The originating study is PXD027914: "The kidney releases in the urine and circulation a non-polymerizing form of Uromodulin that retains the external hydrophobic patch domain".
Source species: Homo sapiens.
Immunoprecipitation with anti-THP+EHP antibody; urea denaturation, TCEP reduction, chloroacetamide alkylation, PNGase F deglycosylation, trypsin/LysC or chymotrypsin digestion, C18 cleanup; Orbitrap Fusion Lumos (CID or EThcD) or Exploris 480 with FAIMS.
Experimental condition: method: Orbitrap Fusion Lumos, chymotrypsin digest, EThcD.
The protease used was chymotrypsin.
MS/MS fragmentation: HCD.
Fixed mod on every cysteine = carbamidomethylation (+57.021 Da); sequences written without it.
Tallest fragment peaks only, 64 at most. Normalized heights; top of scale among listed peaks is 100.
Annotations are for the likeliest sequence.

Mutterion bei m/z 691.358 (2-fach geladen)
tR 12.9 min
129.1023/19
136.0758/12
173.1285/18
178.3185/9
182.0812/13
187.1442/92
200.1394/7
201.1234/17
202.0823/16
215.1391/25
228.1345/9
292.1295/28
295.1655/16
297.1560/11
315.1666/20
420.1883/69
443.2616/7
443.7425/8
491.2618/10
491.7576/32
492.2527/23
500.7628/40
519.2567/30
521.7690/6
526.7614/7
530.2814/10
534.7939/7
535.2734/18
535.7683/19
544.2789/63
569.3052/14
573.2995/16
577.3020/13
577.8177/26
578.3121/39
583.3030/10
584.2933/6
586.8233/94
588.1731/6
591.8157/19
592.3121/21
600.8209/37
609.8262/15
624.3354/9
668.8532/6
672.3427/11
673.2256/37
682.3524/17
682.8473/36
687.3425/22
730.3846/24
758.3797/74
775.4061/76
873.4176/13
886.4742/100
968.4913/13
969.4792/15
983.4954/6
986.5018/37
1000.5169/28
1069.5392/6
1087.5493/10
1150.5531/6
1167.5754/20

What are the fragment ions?
136.08: immonium Y, 173.13: int(IS-CO), 182.08: y1, 187.14: a2, 200.14: int(AK), 201.12: int(IS), 202.08: int(NS), 215.14: b2, 295.17: y2, 297.16: int(NSL-H2O), 315.17: int(NSL), 443.26: int(KNSL), 443.74: b8++, 491.76: b9-H2O++, 492.25: b9-NH3++, 500.76: b9++, 535.27: b10-H2O++, 535.77: b10-NH3++, 544.28: b10++, 573.30: b5, 584.29: y10++, 591.82: b11-H2O++, 592.31: b11-NH3++, 600.82: b11++, 624.34: y5, 682.35: prec-H2O++, 682.85: prec-NH3++, 687.34: b6, 730.38: a7, 758.38: b7, 886.47: b8, 983.50: b9-NH3, 1000.52: b9, 1069.54: b10-H2O, 1087.55: b10, 1150.55: y10-NH3, 1167.58: y10

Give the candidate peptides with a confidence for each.
TISRDNAKNSLY
How sure: 0.99

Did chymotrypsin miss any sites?
Yes, 1; the enzyme did not cut after L11.